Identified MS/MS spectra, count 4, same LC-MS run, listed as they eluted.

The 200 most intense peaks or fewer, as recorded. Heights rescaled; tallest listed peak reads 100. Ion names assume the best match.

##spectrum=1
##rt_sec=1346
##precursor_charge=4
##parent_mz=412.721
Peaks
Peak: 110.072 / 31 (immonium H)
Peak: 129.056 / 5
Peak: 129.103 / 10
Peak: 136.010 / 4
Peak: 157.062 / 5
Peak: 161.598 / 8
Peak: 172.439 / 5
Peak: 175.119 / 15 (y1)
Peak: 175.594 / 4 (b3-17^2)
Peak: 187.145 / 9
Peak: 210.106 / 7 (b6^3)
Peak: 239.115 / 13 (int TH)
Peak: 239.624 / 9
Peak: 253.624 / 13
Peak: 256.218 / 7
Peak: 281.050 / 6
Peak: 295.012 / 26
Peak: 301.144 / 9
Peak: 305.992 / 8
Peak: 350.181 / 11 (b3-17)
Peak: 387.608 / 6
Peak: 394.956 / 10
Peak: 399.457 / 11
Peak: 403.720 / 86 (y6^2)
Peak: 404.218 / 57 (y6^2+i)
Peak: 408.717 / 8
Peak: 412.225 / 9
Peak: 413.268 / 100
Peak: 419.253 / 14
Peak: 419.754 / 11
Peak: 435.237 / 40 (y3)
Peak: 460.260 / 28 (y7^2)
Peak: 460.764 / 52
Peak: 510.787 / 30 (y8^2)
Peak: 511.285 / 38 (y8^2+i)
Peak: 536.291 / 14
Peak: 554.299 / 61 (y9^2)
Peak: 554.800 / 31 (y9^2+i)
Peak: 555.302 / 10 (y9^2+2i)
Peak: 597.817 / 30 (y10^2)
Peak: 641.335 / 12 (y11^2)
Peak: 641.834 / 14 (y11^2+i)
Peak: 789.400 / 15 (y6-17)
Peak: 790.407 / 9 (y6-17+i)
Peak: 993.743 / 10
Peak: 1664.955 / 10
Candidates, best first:
  KTHSSSTISQRPYR | 0.99
Modified residues: none
Molecular formula: C69H114N24O23
Matched intensity: 59%
Cleavages seen: 8 of 13
Species: Homo sapiens

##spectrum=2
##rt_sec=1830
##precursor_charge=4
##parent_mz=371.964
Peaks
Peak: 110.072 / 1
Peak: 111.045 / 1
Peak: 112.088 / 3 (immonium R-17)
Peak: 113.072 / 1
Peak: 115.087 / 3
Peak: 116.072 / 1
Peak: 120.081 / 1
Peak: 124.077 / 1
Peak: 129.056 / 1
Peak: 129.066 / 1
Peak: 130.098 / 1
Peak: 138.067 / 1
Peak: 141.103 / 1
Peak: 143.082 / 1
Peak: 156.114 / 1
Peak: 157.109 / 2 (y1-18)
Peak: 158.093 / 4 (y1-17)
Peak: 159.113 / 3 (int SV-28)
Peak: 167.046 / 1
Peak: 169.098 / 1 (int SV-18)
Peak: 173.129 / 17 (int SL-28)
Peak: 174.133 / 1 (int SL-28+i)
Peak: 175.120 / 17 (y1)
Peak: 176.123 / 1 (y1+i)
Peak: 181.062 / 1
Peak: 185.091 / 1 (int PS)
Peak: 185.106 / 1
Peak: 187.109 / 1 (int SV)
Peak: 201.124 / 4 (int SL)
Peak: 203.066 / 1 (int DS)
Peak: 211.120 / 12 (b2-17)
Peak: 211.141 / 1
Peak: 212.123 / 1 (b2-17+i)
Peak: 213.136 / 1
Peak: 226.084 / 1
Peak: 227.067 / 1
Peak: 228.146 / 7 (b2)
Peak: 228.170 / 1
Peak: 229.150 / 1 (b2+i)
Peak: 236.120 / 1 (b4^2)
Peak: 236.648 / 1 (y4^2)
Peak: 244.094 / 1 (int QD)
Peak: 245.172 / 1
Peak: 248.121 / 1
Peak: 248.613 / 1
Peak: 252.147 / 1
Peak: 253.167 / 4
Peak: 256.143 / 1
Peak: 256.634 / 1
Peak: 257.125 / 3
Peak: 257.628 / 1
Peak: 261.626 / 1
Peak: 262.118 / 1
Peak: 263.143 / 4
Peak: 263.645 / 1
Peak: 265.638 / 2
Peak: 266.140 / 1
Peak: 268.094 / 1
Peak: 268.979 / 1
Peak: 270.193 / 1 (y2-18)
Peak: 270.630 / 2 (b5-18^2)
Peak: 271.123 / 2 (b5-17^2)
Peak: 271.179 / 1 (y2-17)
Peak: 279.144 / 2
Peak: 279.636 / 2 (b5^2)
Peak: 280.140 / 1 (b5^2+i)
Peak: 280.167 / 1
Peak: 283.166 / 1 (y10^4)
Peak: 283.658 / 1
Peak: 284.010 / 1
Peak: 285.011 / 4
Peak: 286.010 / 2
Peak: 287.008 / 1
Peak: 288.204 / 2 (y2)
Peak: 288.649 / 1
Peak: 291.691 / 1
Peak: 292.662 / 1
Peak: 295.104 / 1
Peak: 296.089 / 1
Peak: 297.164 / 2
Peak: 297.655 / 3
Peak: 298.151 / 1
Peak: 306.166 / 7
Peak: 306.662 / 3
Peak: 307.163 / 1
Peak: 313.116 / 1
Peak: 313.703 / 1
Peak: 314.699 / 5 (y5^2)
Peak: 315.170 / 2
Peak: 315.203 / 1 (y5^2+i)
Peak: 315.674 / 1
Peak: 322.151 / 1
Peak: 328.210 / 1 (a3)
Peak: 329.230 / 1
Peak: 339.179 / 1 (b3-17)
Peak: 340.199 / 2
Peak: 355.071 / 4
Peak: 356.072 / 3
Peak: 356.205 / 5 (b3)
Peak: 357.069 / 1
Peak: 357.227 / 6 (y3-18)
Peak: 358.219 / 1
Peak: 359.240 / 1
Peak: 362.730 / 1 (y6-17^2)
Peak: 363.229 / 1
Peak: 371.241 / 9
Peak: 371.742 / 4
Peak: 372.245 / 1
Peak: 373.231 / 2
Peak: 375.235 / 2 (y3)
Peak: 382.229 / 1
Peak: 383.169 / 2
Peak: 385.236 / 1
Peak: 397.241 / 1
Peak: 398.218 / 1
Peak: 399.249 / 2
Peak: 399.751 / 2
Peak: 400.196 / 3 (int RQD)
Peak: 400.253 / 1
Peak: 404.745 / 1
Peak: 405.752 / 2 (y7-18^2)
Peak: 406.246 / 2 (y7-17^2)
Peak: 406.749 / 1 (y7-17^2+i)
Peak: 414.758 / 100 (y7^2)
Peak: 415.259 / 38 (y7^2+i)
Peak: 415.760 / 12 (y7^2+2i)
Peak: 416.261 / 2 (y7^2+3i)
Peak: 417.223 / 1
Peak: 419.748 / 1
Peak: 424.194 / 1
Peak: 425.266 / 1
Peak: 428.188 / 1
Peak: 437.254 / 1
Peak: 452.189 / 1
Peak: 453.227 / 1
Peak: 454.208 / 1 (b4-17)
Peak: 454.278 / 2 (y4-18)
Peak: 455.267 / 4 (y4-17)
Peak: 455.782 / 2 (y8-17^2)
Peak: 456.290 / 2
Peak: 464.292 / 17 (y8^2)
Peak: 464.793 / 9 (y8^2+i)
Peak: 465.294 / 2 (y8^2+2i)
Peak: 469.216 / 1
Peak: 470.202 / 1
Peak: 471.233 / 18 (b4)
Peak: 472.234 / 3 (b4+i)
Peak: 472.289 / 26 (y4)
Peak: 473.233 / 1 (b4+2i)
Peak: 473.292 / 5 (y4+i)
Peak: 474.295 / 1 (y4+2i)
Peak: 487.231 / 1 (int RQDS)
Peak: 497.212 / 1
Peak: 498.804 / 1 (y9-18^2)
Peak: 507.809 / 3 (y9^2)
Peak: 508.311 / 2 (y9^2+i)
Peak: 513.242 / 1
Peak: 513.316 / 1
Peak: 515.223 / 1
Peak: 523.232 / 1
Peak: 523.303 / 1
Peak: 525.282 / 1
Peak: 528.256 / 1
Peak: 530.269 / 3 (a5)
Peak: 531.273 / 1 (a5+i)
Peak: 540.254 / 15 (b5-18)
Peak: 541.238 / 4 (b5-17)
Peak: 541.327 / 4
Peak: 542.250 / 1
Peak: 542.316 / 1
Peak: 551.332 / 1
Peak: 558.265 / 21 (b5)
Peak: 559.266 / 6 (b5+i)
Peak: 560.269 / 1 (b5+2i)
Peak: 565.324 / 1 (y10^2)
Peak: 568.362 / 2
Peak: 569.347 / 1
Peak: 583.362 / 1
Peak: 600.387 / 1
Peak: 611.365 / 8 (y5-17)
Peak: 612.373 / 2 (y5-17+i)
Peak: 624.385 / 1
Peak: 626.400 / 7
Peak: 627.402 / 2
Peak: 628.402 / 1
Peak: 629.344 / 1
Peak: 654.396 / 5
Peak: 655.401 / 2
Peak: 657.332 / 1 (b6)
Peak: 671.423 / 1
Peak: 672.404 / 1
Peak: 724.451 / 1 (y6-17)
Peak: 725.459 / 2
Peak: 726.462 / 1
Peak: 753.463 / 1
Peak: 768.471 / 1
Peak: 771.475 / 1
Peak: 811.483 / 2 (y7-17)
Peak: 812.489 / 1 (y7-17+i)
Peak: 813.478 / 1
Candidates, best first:
  ARQDSVSLRPSIR | 0.99
Modified residues: none
Molecular formula: C61H109N23O20
Matched intensity: 73%
Cleavages seen: 10 of 12
Species: Homo sapiens

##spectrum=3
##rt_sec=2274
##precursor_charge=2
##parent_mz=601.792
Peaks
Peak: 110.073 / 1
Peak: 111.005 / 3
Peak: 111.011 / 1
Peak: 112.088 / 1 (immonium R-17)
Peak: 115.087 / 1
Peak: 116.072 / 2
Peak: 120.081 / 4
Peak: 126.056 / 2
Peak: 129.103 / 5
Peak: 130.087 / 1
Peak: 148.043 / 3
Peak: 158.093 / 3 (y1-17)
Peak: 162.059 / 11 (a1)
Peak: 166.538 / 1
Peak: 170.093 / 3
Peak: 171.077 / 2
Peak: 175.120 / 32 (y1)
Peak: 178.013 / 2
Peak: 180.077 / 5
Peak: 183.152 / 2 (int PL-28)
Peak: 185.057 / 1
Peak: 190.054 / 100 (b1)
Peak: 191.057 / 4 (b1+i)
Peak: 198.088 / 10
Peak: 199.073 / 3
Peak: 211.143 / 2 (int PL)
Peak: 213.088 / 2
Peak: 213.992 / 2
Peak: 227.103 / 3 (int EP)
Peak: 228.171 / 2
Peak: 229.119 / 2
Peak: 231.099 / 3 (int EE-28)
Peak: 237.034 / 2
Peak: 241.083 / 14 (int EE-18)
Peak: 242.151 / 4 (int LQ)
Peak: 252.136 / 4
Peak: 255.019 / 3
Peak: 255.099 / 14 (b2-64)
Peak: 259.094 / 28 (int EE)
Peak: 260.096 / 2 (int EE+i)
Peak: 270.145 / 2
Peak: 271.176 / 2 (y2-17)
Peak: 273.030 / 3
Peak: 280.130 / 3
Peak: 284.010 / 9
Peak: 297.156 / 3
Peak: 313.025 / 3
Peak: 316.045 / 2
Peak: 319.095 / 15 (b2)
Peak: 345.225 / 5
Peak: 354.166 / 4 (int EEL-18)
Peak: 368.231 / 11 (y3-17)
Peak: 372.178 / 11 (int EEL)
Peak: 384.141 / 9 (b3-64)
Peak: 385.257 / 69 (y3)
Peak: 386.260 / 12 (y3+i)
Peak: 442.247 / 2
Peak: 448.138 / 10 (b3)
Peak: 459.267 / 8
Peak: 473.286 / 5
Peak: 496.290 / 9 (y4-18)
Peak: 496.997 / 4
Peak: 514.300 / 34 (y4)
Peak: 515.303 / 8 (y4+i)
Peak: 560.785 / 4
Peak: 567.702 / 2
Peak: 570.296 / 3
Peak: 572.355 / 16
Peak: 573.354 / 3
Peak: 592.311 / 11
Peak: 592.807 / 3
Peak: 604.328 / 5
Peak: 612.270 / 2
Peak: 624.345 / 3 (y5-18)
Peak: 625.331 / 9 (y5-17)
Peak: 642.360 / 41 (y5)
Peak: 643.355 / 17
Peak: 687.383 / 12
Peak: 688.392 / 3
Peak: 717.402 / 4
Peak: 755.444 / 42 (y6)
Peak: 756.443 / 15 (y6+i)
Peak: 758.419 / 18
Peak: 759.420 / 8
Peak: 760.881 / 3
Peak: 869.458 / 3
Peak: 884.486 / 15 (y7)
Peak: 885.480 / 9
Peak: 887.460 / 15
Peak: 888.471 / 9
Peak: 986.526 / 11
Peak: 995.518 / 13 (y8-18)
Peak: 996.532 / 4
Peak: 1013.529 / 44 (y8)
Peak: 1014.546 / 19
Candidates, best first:
  [Acetyl]-M[Oxidation]EELQEPLR | 0.99
Modified residues: acetylation on the N-terminus and oxidation on M1
Molecular formula: C50H83N13O19S
Matched intensity: 67%
Cleavages seen: 7 of 8
Species: Homo sapiens

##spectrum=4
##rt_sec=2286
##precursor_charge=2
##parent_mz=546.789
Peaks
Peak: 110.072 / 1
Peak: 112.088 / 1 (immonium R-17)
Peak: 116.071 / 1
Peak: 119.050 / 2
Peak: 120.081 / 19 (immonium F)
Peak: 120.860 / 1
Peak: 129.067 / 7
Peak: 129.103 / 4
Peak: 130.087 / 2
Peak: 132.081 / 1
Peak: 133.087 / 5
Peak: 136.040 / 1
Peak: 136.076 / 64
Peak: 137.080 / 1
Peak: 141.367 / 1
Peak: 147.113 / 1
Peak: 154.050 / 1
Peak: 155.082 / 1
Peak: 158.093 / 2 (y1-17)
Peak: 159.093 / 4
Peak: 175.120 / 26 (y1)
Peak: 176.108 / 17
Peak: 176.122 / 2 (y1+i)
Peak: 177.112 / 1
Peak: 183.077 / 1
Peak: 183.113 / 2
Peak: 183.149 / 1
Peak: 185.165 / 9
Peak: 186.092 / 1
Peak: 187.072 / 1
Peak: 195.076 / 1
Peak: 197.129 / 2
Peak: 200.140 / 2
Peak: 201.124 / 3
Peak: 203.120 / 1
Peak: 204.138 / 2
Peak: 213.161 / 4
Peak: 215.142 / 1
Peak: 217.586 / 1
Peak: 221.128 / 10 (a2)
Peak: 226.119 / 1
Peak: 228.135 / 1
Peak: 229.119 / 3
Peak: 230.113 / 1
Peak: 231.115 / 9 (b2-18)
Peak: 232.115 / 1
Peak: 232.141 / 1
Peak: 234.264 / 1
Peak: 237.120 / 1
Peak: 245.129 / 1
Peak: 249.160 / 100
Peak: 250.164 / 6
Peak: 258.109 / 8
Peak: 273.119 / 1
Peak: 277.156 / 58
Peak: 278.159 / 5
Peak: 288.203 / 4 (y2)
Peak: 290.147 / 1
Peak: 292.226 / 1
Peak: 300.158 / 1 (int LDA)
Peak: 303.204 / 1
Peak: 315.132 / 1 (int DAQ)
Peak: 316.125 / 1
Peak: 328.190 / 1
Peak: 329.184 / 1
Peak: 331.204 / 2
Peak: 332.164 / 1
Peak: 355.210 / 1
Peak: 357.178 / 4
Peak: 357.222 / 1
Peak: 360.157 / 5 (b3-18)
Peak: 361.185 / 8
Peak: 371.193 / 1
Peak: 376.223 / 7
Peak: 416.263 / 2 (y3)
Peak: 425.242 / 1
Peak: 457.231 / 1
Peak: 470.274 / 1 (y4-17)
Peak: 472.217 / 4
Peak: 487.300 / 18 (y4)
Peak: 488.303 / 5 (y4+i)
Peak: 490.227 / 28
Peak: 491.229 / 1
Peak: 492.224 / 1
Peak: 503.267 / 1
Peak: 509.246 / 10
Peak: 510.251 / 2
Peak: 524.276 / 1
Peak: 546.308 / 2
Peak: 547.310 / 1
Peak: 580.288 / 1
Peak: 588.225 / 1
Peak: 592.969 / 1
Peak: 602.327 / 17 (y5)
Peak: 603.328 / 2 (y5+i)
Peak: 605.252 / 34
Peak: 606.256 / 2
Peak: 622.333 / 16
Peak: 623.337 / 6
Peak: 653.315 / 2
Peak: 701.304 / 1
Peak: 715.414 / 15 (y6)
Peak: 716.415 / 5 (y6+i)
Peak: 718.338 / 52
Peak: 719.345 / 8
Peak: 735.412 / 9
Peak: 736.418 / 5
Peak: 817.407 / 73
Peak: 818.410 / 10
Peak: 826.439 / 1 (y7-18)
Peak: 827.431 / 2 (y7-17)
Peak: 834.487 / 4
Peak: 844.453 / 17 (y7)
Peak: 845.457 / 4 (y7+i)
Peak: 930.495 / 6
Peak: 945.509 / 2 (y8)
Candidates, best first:
  FTQ[Deamidated]LDAQLR | 0.99
Modified residues: deamidation on Q3
Molecular formula: C48H77N13O16
Matched intensity: 21%
Cleavages seen: 8 of 8
Species: Homo sapiens

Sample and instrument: The sample was taken from Homo sapiens. Cleavage enzyme: trypsin. The data were collected using HCD fragmentation.